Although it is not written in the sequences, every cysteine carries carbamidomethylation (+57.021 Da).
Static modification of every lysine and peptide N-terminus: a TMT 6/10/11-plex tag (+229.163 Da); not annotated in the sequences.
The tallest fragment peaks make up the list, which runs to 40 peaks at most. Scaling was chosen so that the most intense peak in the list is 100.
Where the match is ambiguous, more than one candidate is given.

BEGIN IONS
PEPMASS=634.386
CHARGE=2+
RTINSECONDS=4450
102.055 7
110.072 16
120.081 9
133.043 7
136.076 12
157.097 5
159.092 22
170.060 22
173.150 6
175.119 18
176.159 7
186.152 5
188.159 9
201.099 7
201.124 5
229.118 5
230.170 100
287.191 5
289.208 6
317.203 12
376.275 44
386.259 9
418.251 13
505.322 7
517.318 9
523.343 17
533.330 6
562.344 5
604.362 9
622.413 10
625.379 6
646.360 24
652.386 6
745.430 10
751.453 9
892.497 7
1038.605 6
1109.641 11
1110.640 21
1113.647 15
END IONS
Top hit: STVEVFK
Probability correct: 99%
PTMs: only the fixed ones
Theoretical neutral mass: 1266.7589 Da
Intensity explained: 53%
Bonds covered: 6 of 6
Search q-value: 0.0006
Protein's organism: Canis lupus
Measured neutral mass: 1266.757 Da
Peaks accounted for:
- 102.06: imm E
- 120.08: imm F
- 230.17: whole tag
- 289.21: a1
- 317.20: b1
- 376.28: y1
- 418.25: b2
- 517.32: b3
- 523.34: y2
- 622.41: y3
- 625.38: parent-H2O^2
- 646.36: b4
- 745.43: b5
- 751.45: y4
- 892.50: b6

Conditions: Source species: Canis lupus familiaris. CSF proteins (35 µg) reduced, alkylated, acetone-precipitated, trypsin-digested, TMT sixplex labelled with pooled internal standard; nanoLC on 50 cm PepMap C18, 120 min gradient, Q Exactive Plus positive mode DDA Top8 with HCD. Recorded for this sample: material: cerebrospinal fluid. Enzyme: trypsin. MS instrument: Q Exactive Plus.